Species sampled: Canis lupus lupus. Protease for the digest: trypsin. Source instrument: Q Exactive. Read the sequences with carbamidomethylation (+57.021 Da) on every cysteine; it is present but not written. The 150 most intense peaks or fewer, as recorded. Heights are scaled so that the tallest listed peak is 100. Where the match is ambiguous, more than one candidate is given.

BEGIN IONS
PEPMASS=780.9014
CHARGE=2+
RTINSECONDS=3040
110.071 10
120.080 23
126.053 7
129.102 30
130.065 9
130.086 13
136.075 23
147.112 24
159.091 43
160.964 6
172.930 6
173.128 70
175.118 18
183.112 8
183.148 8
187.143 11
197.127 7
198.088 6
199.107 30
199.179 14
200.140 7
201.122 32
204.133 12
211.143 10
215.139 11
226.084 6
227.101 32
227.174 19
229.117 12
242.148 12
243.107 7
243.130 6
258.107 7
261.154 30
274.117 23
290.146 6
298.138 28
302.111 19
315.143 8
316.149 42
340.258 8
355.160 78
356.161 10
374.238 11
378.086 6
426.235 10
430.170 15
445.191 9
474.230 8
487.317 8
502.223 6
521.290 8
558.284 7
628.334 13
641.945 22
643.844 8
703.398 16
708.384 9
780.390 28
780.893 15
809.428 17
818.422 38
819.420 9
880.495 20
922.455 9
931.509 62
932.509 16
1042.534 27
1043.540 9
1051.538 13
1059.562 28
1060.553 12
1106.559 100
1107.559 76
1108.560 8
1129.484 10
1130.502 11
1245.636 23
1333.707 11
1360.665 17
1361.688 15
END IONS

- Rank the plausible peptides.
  {"SLDWQLDTDLLNK": "99%"}

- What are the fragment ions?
  147.112 (y1+), 261.154 (y2+), 374.238 (y3+), 487.317 (y4+), 703.398 (y6+), 818.422 (y7+), 931.509 (y8+), 1059.562 (y9+), 1245.636 (y10+), 1360.665 (y11+), 201.122 (b2+), 316.149 (b3+), 502.223 (b4+), 129.102 (y1-H2O+), 130.086 (y1-NH3+), 1042.534 (y9-NH3+), 183.112 (b2-H2O+), 298.138 (b3-H2O+), 173.128 (a2+), 474.230 (a4+), 780.893 (precursor++), 430.170 (internal DWQ), 445.191 (internal LDTD), 159.091 (immonium W), 819.420 (y7+ M+1), 932.509 (y8+ M+1), 1043.540 (y9-NH3+ M+1)

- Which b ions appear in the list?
  b2, b3 and b4.

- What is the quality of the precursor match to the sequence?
  Referenced to the computed m/z of 780.8988, the error is +3.3 ppm.

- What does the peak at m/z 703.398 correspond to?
  The peak at m/z 703.398 is assigned to y6+, which represents the last 6 residues (TDLLNK), charge 1+.